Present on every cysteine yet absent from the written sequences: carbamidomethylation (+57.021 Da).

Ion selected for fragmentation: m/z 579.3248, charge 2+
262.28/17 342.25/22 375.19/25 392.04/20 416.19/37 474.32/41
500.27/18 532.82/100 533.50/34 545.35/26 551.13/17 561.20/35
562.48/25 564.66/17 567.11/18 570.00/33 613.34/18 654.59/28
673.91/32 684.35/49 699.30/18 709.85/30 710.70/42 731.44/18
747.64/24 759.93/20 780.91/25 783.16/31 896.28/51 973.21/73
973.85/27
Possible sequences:
* ALEDALAVLDK, probability 99%
Elemental formula: C51H88N12O18 | Monoisotopic mass: 1156.6340 Da | Error: +0.9 ppm | Explained intensity: 23% | Bond coverage: 5 of 10 | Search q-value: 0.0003 | Residues whose order the peaks leave open: A1-A5, D10-K11
Marked peaks:
* 262.28 = y2
* 375.19 = y3
* 474.32 = y4
* 545.35 = y5
* 500.27 = b5
* 613.34 = b6
* 684.35 = b7
* 570.00 = p-H2O++

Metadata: Origin (species): Oryza sativa. Conditions of this sample: material: undifferentiated cultured cells; extract: tryptic digest. enzyme=trypsin. MS/MS acquired on LTQ Orbitrap. Fragments were measured at unit resolution, so match them within 0.5 m/z.